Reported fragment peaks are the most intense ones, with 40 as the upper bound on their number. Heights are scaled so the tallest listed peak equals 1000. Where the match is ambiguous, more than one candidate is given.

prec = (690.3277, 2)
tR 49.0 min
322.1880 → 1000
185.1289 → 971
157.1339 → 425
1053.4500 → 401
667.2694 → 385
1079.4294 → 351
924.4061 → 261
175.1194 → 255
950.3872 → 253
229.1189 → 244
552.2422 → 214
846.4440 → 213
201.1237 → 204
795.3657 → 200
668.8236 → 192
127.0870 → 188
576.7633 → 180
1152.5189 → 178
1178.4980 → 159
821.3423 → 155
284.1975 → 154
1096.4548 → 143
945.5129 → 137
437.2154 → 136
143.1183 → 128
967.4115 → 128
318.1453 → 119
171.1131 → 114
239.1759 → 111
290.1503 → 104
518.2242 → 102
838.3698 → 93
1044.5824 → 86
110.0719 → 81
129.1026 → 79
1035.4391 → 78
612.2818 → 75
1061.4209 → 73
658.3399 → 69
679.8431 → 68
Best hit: [+43.0058]-LAVEEKDDDFR
Confidence in the match: fair, 70%
Lower-ranked matches: LAVEEK[+43.0058]DDDFR [speculative, 15%]
Measured neutral mass: 1378.641 Da
Matched peaks, assuming the first:
322.1880 → 1000 = y2+
185.1289 → 971 = unknown
157.1339 → 425 = unknown
1053.4500 → 401 = y8+
667.2694 → 385 = y5+
1079.4294 → 351 = unknown
924.4061 → 261 = y7+
175.1194 → 255 = y1+
950.3872 → 253 = unknown
229.1189 → 244 = internal VE
552.2422 → 214 = y4+
846.4440 → 213 = unknown
201.1237 → 204 = internal VE-CO
795.3657 → 200 = y6+
668.8236 → 192 = unknown
127.0870 → 188 = unknown
576.7633 → 180 = y9++
1152.5189 → 178 = y9+
1178.4980 → 159 = unknown
821.3423 → 155 = unknown
284.1975 → 154 = unknown
1096.4548 → 143 = unknown
945.5129 → 137 = unknown
437.2154 → 136 = y3+
143.1183 → 128 = internal AV-CO
967.4115 → 128 = unknown
318.1453 → 119 = unknown
171.1131 → 114 = internal AV
239.1759 → 111 = unknown
290.1503 → 104 = unknown
518.2242 → 102 = y8-H2O++
838.3698 → 93 = unknown
1044.5824 → 86 = unknown
110.0719 → 81 = unknown
129.1026 → 79 = a1+
1035.4391 → 78 = y8-H2O+
612.2818 → 75 = y10++
1061.4209 → 73 = unknown
658.3399 → 69 = unknown
679.8431 → 68 = unknown

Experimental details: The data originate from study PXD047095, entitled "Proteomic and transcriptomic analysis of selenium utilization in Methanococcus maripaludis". This one is from Methanococcus maripaludis. The study asks which genes and proteins of the methanogenic archaeon Methanococcus maripaludis respond to selenium supply. Five replicate cultures grown with selenite (culture 0) were serially passaged eight times in selenium-free medium (cultures 1 to 8), and the proteome and transcriptome of selenium-adequate and selenium-depleted cells were compared. Selenium sources and putative transporter mutants were further tested with a reporter strain. Sample details: strain: JJ (DSM 2067); genome: CP026606; material: cells; medium: McSe medium. Proteins were subjected to digestion with trypsin. Measured on Q Exactive (HCD).